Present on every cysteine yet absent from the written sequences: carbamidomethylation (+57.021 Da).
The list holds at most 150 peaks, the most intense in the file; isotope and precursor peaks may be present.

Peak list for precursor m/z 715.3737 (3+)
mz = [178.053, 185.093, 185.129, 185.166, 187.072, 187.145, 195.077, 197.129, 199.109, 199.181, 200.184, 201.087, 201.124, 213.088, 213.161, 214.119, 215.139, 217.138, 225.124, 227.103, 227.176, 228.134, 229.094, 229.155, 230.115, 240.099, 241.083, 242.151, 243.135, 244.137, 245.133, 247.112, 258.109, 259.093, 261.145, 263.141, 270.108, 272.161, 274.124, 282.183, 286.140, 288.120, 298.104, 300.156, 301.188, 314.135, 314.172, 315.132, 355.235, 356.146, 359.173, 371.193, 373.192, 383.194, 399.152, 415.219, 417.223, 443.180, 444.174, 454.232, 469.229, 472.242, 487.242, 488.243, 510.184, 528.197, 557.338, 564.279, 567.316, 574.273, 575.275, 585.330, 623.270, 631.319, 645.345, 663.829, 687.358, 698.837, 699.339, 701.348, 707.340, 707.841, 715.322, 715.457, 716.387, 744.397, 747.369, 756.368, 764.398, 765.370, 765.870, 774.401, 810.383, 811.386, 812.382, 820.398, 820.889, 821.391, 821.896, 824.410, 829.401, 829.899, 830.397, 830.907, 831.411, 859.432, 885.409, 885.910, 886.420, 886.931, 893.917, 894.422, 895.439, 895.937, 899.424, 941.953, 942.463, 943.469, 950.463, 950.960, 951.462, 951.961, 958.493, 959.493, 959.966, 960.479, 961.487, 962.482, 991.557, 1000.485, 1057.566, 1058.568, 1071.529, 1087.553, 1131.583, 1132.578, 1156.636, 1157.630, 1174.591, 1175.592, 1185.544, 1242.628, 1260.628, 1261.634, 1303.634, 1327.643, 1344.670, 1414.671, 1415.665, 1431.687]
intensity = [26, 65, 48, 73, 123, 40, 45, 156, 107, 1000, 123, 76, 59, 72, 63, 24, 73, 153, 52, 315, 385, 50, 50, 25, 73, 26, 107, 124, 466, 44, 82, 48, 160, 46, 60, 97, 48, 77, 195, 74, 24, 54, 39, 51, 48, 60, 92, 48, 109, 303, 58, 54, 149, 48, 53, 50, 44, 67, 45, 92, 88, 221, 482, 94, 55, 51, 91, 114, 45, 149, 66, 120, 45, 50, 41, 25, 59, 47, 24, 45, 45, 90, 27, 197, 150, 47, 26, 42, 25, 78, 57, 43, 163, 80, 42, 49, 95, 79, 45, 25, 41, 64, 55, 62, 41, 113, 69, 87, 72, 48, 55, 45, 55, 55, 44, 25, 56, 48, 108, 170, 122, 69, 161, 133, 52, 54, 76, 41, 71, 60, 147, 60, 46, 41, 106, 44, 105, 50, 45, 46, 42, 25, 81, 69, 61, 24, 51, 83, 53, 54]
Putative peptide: LLQEGETIEGLHHLSPEEL, very high, 99%
Mods: none | Chemical formula: C94H150N24O33 | Explained intensity: 38% | Cleavages seen: 9 of 18 | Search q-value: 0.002 | From protein: Uncharacterized protein (NEMVEDRAFT_v1g167354, A7S7E1) | Position in protein: 254-272 | Protein's organism: Nematostella vectensis | Cleavage: one end was not made by the enzyme | Order not fixed by the main ion series: E4-I8, G10-H12, P16-E17, E18-L19
Interpreted peaks: {"199.18": "a2+", "200.18": "a2+ isotope", "227.18": "b2+", "243.14": "y2-H2O+", "244.14": "y2-H2O+ isotope", "261.15": "y2+", "270.11": "GET-H2O internal", "288.12": "GET internal", "300.16": "IEG internal", "314.14": "SPE internal", "315.13": "QEG internal", "355.24": "b3+", "356.15": "PEE internal", "371.19": "LQE internal", "443.18": "SPEE internal", "444.17": "QEGE internal", "469.23": "y4-H2O+", "472.24": "y8-H2O++", "487.24": "y4+", "488.24": "y4+ isotope", "574.27": "y5+", "575.28": "y5+ isotope", "687.36": "y6+", "824.41": "y7+", "895.44": "y16++", "895.94": "y16++ isotope", "950.46": "y17-H2O++", "950.96": "y17-NH3++", "951.46": "y17-NH3++ isotope", "951.96": "y17-NH3++ 2nd isotope", "1131.58": "y10+", "1132.58": "y10+ isotope", "1260.63": "y11+", "1261.63": "y11+ isotope"}

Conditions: Sample origin: Nematostella vectensis. Sample details: material: whole polyps (3 females pooled); strain: North Carolina population; treatment: control (20 °C, normal conditions). The protein sample was treated with trypsin for digestion. Recorded with HCD fragmentation (instrument: Q Exactive).